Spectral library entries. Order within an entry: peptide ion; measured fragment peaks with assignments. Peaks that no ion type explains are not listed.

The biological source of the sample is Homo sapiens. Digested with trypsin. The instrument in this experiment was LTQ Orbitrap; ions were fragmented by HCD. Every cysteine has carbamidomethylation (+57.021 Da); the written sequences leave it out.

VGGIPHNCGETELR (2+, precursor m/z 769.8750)
175.118	5	y1
214.118	12	b3
288.202	9	y2
299.207	24	a4
325.186	7	internal GGIP
327.202	4	b4
558.247	11	y9(2+)
597.769	5	y10-H2O(2+)
606.774	100	y10(2+)
704.353	7	y6
720.335	4	y13(2+)
761.361	5	parent-NH3(2+)
864.383	8	y7
978.427	22	y8
1115.484	8	y9
1212.537	51	y10
Probability: 0.99

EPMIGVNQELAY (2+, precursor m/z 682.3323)
136.076	48	Imm-Y
182.081	100	y1
185.128	13	internal LA
243.108	14	internal NQ
253.118	74	y2
258.109	14	internal QE
340.132	28	b3-H2O
372.153	19	internal NQE
453.217	34	b4-H2O
471.226	13	b4
510.239	32	b5-H2O
528.244	26	b5
609.306	23	b6-H2O
627.316	25	b6
723.353	12	b7-H2O
741.363	25	b7
851.411	22	b8-H2O
869.417	38	b8
980.451	23	b9-H2O
981.450	25	b9-H2O+i
998.461	91	b9
1111.544	18	b10
Probability: 0.99